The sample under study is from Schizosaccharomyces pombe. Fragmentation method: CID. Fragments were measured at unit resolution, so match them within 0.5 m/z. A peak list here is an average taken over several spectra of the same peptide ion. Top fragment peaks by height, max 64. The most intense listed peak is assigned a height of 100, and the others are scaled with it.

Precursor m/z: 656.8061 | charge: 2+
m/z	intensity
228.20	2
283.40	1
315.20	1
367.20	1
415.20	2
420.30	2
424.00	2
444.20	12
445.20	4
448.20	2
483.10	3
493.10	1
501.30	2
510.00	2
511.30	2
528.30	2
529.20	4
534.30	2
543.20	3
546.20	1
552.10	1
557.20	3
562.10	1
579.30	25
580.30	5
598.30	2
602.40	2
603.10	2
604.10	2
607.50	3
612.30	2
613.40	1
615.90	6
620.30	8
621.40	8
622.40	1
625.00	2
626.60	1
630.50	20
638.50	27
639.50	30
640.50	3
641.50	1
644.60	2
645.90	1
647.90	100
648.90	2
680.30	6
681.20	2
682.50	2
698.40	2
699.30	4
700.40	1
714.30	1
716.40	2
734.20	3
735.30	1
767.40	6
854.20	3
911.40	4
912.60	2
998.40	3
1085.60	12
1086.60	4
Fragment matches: 579.30 [y5], 680.30 [y6], 767.40 [y7], 911.40 [y9], 998.40 [y10], 1085.60 [y11], 543.20 [y11²⁺], 734.20 [b8], 529.20 [b6-NH3], 647.90 [prec-H2O²⁺], 580.30 [y5 13C], 681.20 [y6 13C], 735.30 [b8 13C], 912.60 [y9 13C], 1086.60 [y11 13C]
Possible sequences:
* QVSSGSSTPSM(+15.99)TK | secure
Modified residues: oxidation on M11 | Molecular formula: C51H89N15O23S | Calculated mass: 1311.5976 Da | Backbone bonds with an ion: 6 of 12 | Protein: Microtubule integrity protein mal3 (mal3, Q10113) | Location: 142-154 | Residues the ladder does not order: Q1-V2, G5-S6, P9-K13